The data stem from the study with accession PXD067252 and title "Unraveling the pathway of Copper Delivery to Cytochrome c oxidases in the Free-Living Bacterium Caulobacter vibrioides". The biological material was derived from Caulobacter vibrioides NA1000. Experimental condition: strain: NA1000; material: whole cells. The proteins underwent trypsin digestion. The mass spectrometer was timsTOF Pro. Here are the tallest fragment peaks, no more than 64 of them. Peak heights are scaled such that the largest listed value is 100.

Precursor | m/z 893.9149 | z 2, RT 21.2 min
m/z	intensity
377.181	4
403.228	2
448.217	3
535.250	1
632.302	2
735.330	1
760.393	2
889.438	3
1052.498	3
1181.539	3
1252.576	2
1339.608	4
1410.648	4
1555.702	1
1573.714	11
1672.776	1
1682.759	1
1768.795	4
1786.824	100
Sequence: NVYASAEYEKNDEVR (99%)
Modified residues: none | Molecular formula: C76H115N21O29 | Protein's organism: Caulobacter vibrioides | Measured neutral mass: 1785.815 Da | Stretches of unproven order: N11-D12, E13-R15
Ion assignments: 377.18 [b(3)] | 403.23 [y(3)] | 448.22 [b(4)] | 535.25 [b(5)] | 632.30 [y(5)] | 735.33 [b(7)] | 760.39 [y(6)] | 889.44 [y(7)] | 1052.50 [y(8)] | 1181.54 [y(9)] | 1252.58 [y(10)] | 1339.61 [y(11)] | 1410.65 [y(12)] | 1555.70 [y(13)-18] | 1573.71 [y(13)] | 1672.78 [y(14)] | 1786.82 [parent]